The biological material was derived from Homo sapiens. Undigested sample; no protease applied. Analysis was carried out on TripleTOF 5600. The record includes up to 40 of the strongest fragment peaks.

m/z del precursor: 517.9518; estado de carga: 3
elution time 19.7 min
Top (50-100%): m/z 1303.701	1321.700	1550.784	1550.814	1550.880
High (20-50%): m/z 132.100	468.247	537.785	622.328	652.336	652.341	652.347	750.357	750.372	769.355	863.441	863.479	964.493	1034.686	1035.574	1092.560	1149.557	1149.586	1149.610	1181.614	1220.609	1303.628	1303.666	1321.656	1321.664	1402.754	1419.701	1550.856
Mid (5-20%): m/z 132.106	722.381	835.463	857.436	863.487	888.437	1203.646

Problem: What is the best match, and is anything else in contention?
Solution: ARHAWQLTQGATVL [99%]

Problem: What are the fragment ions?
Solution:
- y1, 132.100
- b9-18^2+, 537.785
- b5, 622.328
- b12-18^2+, 652.336
- a6, 722.381
- b6, 750.372
- a7, 835.463
- b7, 863.479
- b8, 964.493
- b9, 1092.560
- b10, 1149.586
- b11, 1220.609
- b12-18, 1303.666
- b12, 1321.664
- b13-18, 1402.754

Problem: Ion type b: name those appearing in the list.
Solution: b5, b6, b7, b8, b9, b10, b11 and b12.

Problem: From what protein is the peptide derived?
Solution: Tumor necrosis factor ligand superfamily member 9 (TNFSF9, P41273), residues 222 to 235.

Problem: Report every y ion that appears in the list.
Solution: y1.

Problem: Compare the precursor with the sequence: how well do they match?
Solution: Calculated m/z: 517.9512; error: +1.2 ppm.